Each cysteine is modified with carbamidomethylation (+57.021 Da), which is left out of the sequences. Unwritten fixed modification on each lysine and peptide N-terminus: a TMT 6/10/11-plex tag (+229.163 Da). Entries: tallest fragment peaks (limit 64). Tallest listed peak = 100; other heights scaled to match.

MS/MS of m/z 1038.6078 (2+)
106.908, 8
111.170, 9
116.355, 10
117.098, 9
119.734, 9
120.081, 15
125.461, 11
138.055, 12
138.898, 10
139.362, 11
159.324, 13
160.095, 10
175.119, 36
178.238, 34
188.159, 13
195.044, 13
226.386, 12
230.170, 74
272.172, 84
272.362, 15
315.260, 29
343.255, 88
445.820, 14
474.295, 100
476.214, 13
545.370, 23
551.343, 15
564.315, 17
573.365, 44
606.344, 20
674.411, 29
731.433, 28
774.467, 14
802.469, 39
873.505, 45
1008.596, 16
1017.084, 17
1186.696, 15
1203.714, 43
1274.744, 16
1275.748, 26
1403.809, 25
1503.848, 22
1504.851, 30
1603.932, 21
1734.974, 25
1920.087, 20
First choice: LMVTGAAPVSATVLTFLR (good, 90%)
PTMs: only the fixed ones | Elemental formula: C92[13C]4H163N22[15N]O25S | Calculated mass: 2075.2016 Da | Precursor mass error: -0.3 ppm | Matched intensity: 55% | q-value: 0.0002 | Source protein: Long-chain-fatty-acid--CoA ligase (ACSL1, A0ABI7X0R7) | Location: 456-473 | Precursor neutral mass: 2075.201 Da
Peak assignments:
106.908, 8 [unknown]
111.170, 9 [unknown]
116.355, 10 [unknown]
117.098, 9 [unknown]
119.734, 9 [unknown]
120.081, 15 [imm(F)]
125.461, 11 [unknown]
138.055, 12 [unknown]
138.898, 10 [unknown]
139.362, 11 [unknown]
159.324, 13 [unknown]
160.095, 10 [unknown]
175.119, 36 [y1]
178.238, 34 [unknown]
188.159, 13 [unknown]
195.044, 13 [unknown]
226.386, 12 [unknown]
230.170, 74 [tag ion]
272.172, 84 [unknown]
272.362, 15 [unknown]
315.260, 29 [a1]
343.255, 88 [b1]
445.820, 14 [unknown]
474.295, 100 [b2]
476.214, 13 [unknown]
545.370, 23 [a3]
551.343, 15 [unknown]
564.315, 17 [unknown]
573.365, 44 [b3]
606.344, 20 [unknown]
674.411, 29 [b4]
731.433, 28 [b5]
774.467, 14 [unknown]
802.469, 39 [b6]
873.505, 45 [b7]
1008.596, 16 [unknown]
1017.084, 17 [unknown]
1186.696, 15 [unknown]
1203.714, 43 [y11]
1274.744, 16 [y12]
1275.748, 26 [unknown]
1403.809, 25 [unknown]
1503.848, 22 [y15]
1504.851, 30 [y15 isotope]
1603.932, 21 [unknown]
1734.974, 25 [unknown]
1920.087, 20 [unknown]

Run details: Species sampled: Felis catus. Experimental condition: material: kidney medulla. Peptides were produced with trypsin as the protease. These spectra were measured on Orbitrap Fusion Lumos.